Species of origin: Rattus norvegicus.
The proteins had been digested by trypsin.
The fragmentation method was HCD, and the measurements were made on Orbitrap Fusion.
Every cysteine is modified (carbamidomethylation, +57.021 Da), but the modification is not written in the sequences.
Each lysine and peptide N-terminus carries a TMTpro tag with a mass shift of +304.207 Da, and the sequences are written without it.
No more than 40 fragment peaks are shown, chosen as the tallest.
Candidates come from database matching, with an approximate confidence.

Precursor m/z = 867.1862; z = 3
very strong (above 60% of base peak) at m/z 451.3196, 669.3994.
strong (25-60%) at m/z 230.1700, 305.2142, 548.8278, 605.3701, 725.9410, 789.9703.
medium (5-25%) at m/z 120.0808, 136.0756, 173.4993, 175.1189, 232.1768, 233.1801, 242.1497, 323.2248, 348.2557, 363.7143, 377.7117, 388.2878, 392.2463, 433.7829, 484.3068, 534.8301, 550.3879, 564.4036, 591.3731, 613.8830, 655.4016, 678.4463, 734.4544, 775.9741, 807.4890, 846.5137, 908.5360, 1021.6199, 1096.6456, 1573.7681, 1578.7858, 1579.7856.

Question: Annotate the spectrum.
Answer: 242.1497 LQ internal, 305.2142 cleaved tag, 433.7829 b2++, 451.3196 y1, 484.3068 b3++, 548.8278 b4++, 564.4036 y2, 605.3701 b5++, 669.3994 b6++, 678.4463 y3, 725.9410 b7++, 789.9703 b8++, 807.4890 y4, 846.5137 b9++, 908.5360 y5, 1021.6199 y6, 1096.6456 b4

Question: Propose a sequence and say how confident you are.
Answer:
1) KETELQLQLTENLK - 0.99

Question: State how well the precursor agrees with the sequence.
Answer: m/z (calc) = 867.1877; error = -1.8 ppm.